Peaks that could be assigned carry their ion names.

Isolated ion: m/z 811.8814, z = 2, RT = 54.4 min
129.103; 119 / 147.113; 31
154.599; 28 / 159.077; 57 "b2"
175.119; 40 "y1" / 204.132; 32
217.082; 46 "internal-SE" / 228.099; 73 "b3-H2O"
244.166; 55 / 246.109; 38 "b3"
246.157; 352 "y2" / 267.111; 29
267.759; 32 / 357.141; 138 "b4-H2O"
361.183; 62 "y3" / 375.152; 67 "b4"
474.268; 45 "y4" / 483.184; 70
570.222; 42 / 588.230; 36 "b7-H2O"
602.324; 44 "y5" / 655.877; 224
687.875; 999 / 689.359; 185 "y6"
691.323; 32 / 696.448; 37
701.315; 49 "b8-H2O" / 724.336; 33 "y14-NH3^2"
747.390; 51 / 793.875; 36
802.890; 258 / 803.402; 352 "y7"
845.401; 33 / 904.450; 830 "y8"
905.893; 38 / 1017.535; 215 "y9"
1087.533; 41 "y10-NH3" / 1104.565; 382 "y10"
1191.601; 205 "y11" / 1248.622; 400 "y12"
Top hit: TGSEGSSITNSQLDAR
Probability: 90%
Molecular formula: C63H107N21O29
Theoretical neutral mass: 1621.7544 Da
Precursor error: -3.8 ppm
Share of listed intensity explained: 63%
Organism: Mus musculus
Observed mass: 1621.748 Da
Specificity: one end was not made by the enzyme
Residues whose order the peaks leave open: T1-G2

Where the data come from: Taxonomy: Mus musculus. Recorded for this sample: material: primary hepatocytes; genotype: liver-specific Cluh knockout. Protease used: trypsin. Peptides were fragmented with HCD and the spectra were recorded on Q Exactive.